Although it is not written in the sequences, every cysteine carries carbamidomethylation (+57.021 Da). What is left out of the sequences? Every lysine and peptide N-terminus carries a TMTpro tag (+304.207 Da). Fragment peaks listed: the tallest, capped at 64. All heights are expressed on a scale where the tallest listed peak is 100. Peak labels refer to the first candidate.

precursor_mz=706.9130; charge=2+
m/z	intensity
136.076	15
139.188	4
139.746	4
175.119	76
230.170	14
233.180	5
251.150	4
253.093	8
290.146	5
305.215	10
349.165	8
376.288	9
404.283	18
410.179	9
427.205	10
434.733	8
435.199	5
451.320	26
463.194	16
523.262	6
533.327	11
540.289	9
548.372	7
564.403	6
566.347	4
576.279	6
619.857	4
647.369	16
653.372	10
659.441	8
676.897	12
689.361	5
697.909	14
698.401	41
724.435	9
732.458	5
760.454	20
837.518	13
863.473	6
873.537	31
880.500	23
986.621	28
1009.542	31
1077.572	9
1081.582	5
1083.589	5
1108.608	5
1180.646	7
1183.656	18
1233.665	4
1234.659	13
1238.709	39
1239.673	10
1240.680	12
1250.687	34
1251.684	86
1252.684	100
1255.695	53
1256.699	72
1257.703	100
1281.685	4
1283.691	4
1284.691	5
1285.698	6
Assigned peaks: 175.119 -> y_1 +R, 290.146 -> y_2 +D, 427.205 -> y_3 +H, 540.289 -> y_4 +L, 653.372 -> y_5 +L, 880.500 -> y_7 +NI, 1009.542 -> y_8 +E, 404.283 -> b_1 +V, 533.327 -> b_2 +E, 647.369 -> b_3 +N, 760.454 -> b_4 +I, 873.537 -> b_5 +L, 986.621 -> b_6 +L, 1238.709 -> b_8 +HD, 619.857 -> b_8++, 410.179 -> y_3-NH3, 523.262 -> y_4-NH3, 863.473 -> y_7-NH3, 376.288 -> a_1, 732.458 -> a_4, 697.909 -> parent-H2O++, 698.401 -> parent-NH3++, 305.215 -> whole tag
Likeliest peptide: VENILLHDR
Match confidence: 99%
Modifications: only the fixed ones
Monoisotopic mass: 1411.8108 Da
Precursor mass error: +0.5 ppm
Bonds covered: 8 of 8
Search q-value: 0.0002
Precursor neutral mass: 1411.811 Da
Order not fixed by the main ion series: none

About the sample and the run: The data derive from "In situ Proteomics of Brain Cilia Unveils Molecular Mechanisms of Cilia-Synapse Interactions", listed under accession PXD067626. Species: Mus musculus. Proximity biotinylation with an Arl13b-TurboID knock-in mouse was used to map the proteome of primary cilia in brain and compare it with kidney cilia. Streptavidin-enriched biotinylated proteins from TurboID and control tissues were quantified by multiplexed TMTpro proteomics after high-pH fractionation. Sample conditions: extract: streptavidin-enriched biotinylated proteins; fraction: fraction 5. Proteins were digested with trypsin. Ion dissociation was performed by HCD.